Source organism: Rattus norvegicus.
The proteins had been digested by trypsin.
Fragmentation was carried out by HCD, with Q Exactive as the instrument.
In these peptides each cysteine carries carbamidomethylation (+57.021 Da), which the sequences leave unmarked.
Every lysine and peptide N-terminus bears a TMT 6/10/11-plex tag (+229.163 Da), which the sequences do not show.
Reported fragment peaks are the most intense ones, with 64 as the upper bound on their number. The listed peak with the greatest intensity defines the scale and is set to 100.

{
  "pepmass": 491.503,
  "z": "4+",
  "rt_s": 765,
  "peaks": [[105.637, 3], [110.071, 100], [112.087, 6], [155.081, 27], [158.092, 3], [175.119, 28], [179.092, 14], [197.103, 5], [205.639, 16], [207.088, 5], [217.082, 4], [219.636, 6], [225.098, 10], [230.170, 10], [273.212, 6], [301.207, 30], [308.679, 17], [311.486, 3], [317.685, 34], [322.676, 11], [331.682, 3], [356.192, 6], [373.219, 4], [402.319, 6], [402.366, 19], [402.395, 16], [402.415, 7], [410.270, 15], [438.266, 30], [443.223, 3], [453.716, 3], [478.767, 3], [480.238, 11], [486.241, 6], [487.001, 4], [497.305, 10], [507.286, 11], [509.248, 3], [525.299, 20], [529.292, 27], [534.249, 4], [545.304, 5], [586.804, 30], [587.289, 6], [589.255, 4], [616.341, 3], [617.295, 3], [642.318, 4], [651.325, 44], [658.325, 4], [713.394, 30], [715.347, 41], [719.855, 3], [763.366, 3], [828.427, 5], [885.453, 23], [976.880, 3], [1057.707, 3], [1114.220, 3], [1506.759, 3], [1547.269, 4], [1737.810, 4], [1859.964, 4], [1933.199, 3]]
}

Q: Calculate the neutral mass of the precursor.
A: It comes to 1961.983 Da, via (m/z − 1.00728) × 4.

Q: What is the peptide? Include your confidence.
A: AHSHEDTSRPAATPTR, probability 0.99

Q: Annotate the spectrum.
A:
- 110.071: imm(H)
- 112.087: imm(R-NH3)
- 158.092: y1-NH3
- 175.119: y1
- 197.103: internal HS-CO
- 207.088: internal HS-H2O
- 217.082: internal DT
- 219.636: b2(2+)
- 225.098: internal HS
- 230.170: tag ion
- 273.212: a1
- 301.207: b1
- 322.676: b4-H2O(2+)
- 331.682: b4(2+)
- 356.192: y3-NH3
- 373.219: y3
- 410.270: a2
- 438.266: b2
- 453.716: b6(2+)
- 478.767: y9(2+)
- 480.238: y13(3+)
- 487.001: precursor-H2O(4+)
- 497.305: a3
- 507.286: b3-H2O
- 509.248: y14(3+)
- 525.299: b3
- 529.292: y10(2+)
- 545.304: y5
- 586.804: y11(2+)
- 616.341: y6
- 617.295: b9-NH3(2+)
- 642.318: y12-H2O(2+)
- 651.325: y12(2+)
- 713.394: y7
- 719.855: y13(2+)
- 763.366: y14(2+)

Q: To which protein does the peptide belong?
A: Signal-induced proliferation-associated protein 1 (Sipa1, Q6I7S1), residues 70 to 85.

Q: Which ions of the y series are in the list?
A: y1, y3, y5, y6, y7, y9, y10, y11, y12, y13 and y14.